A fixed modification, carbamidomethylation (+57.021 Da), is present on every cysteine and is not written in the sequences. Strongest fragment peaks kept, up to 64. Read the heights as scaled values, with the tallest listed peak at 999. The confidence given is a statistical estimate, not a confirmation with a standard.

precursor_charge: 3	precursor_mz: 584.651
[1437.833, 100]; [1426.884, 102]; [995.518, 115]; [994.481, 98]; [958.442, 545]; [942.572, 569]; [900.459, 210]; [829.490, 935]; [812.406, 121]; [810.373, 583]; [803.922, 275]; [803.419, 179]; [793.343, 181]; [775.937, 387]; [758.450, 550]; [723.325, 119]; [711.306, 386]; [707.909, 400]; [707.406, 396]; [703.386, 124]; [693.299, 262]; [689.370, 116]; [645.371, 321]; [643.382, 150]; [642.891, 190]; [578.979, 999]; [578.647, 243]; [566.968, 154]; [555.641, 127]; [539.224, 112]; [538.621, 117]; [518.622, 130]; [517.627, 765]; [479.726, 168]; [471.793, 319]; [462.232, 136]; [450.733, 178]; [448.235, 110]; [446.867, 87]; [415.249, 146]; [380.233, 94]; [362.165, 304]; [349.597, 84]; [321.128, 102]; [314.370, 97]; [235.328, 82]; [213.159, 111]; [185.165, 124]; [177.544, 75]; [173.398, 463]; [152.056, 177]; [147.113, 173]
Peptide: SNHEATAVLAINRVEK
Reliability: 0.99
Share of listed intensity explained: 70%
Source protein: 1,4-dihydroxy-2-naphthoyl-CoA synthase (menB2, A0A0D8FPT0)
Protein positions: 7-22
Organism: Ferrimicrobium acidiphilum
Marked peaks:
y1+: 147.11
int. VL-CO: 185.17
int. VL: 213.16
b3-H2O+: 321.13
y7++: 415.25
b9++: 462.23
y8++: 471.79
y14+++: 517.63
b5+: 539.22
y15+++: 555.64
precursor-H2O+++: 578.65
precursor-NH3+++: 578.98
y12++: 642.89
y5+: 645.37
b13++: 689.37
b7-H2O+: 693.30
y13++: 707.41
y13++ iso1: 707.91
b7+: 711.31
y6+: 758.45
y14++: 775.94
b8-NH3+: 793.34
b15++: 803.42
b15++ iso1: 803.92
b8+: 810.37
y7+: 829.49
y8+: 942.57
b10+: 994.48

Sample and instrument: The specimen is from Ferrimicrobium acidiphilum DSM 19497. The sample: run type: fraction series; strain: DSM 19497; material: cells; fraction: basic reverse phase fraction 08. The peptides result from digestion with trypsin. Setup: Orbitrap Fusion, HCD.